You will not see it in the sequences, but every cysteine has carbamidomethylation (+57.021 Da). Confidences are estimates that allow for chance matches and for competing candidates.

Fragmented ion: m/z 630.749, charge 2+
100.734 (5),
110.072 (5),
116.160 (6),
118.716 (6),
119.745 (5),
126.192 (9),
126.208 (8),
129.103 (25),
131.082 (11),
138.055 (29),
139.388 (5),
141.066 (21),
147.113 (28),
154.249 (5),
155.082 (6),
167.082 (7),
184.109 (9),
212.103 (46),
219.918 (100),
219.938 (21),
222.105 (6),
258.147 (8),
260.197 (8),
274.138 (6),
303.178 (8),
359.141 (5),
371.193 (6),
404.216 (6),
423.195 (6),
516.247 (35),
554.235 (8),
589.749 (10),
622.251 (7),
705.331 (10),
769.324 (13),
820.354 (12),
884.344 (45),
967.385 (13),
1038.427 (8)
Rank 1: GTAM[Oxidation]DTNM[Oxidation]MEK (confidence 0.55); GTAM[Oxidation]DTNMM[Oxidation]EK (confidence 0.35)
Source protein: Eukaryotic translation initiation factor 3 subunit G-1 (eIF3g1, Q9W4X7)
Residues: 138-148
Taxon: Drosophila melanogaster
Peak labels for the leading candidate:
  129.103 y1-H2O
  131.082 a2
  141.066 b2-H2O
  147.113 y1
  212.103 b3-H2O
  258.147 y2-H2O
  359.141 b4-H2O
  554.235 y4
  769.324 y6
  820.354 y7-CH4SO
  884.344 y7
  967.385 y8-CH4SO
  1038.427 y9-CH4SO

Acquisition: The sample originates from Drosophila melanogaster. Conditions of this sample: material: flight muscle. enzyme=trypsin. Note that the data were acquired on Q Exactive HF with HCD fragmentation.